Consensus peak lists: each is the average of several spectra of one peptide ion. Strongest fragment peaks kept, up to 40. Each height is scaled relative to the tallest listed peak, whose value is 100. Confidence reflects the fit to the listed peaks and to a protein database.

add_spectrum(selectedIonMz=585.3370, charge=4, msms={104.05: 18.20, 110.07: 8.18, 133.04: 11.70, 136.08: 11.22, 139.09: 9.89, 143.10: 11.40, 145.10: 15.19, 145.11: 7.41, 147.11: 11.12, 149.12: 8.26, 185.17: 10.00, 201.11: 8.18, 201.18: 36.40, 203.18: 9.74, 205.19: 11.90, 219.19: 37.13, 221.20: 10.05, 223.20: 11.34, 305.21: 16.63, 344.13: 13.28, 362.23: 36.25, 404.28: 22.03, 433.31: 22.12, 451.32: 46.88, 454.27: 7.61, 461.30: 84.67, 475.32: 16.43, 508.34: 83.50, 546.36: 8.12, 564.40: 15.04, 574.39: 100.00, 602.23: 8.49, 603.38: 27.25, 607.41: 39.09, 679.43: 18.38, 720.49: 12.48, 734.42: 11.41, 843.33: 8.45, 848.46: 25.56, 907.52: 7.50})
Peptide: [iTRAQ8plex]-GVLPTC[Carbamidomethyl]QDTGTAIIVGK[iTRAQ8plex]
Assignment confidence: strong
Could also be: -
PTMs: an iTRAQ 8-plex tag on the N-terminus, carbamidomethylation on C6 and an iTRAQ 8-plex tag on K17; Calculated monoisotopic mass: 2337.3187 Da; Share of listed intensity explained: 53%
Ion assignments:
451.32	y1+
508.34	y2+
607.41	y3+
720.49	y4+
362.23	b1+
461.30	b2+
574.39	b3+
433.31	a2+
602.23	internal PTC[Carbamidomethyl]QD
133.04	imm(C(cam))
305.21	cleaved tag

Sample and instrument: Species sampled: Escherichia coli. Fragmented by HCD.